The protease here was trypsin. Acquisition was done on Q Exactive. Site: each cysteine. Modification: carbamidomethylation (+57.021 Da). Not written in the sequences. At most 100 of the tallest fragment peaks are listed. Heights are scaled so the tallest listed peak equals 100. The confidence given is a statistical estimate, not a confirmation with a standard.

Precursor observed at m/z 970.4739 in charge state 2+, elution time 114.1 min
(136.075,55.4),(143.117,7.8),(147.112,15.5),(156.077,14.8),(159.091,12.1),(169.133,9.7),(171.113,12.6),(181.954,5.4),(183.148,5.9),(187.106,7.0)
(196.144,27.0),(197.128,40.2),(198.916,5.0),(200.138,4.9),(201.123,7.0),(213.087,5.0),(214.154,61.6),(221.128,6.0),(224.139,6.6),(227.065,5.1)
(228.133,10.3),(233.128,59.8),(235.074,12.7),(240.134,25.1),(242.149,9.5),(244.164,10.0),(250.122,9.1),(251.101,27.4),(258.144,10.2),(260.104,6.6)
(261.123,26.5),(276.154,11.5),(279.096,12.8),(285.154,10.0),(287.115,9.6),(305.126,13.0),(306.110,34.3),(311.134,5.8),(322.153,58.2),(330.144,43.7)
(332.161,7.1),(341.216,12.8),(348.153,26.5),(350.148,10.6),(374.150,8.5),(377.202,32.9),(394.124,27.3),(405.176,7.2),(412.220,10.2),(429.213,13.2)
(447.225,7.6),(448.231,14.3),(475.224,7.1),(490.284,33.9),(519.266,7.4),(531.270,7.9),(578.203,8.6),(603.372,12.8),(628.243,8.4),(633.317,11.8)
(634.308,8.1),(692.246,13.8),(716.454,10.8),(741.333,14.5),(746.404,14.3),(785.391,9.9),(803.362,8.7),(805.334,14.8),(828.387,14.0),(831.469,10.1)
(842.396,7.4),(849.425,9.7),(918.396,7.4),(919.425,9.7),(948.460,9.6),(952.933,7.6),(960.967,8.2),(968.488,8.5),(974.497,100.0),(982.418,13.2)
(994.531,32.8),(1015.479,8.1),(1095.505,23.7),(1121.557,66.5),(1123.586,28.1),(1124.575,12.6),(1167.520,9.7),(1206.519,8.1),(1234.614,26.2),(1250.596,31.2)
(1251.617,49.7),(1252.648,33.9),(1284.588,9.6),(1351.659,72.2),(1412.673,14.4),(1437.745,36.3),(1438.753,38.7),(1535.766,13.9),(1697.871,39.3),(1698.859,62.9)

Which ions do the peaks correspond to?
a2	143.12
y1	147.11
b2	171.11
b3-H2O	240.13
b3	258.14
int. SM[Oxidation]A	306.11
int. M[Oxidation]AL	332.16
b4	405.18
b5-CH4SO	412.22
y6	633.32
y7	746.40
b9-H2O	948.46
y9	974.50
y10	1121.56
y11	1250.60
y12	1351.66
y14	1535.77

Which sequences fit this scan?
#1 AVSM[Oxidation]ALTEFPMLNASVDK (confidence 0.99)